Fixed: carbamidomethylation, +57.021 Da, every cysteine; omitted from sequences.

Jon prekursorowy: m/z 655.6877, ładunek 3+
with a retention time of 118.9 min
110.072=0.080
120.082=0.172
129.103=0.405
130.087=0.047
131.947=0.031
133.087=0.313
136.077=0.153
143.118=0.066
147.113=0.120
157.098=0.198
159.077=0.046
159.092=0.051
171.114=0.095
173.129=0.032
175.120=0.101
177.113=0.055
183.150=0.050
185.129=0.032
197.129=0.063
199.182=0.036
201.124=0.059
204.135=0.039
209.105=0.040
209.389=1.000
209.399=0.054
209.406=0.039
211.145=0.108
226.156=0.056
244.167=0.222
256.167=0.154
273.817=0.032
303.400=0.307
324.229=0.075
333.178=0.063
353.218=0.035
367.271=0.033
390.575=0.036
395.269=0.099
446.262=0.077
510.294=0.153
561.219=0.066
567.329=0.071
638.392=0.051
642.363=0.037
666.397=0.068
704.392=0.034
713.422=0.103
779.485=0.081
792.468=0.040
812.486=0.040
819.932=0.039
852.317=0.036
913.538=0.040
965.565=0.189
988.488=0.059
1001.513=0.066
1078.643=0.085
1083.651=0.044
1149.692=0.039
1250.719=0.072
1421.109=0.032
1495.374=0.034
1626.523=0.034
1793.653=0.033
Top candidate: GVVASDGETAIWIVHSVPK
Probability: 99%
Molecular formula: C89H141N23O27
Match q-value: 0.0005
Species: Drosophila melanogaster
Neutral mass: 1964.041 Da
Order taken from the database: G1-V2, S5-E8, H15-V17
Assigned peaks: 147.11 is y1, 244.17 is y2, 567.33 is y5, 666.40 is y6, 779.49 is y7, 965.57 is y8, 1078.64 is y9, 1149.69 is y10, 1250.72 is y11, 819.93 is y15^2, 157.10 is b2, 256.17 is b3, 130.09 is y1-NH3, 226.16 is y2-H2O, 129.10 is a2, 110.07 is H immonium, 159.09 is W immonium

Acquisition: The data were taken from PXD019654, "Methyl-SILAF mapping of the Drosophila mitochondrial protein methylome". Sample: Drosophila melanogaster. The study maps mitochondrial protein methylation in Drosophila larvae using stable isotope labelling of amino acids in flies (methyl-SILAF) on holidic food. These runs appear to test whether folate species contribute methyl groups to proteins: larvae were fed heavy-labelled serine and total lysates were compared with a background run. Enzymatic digestion was performed using trypsin. Fragmentation mode: HCD.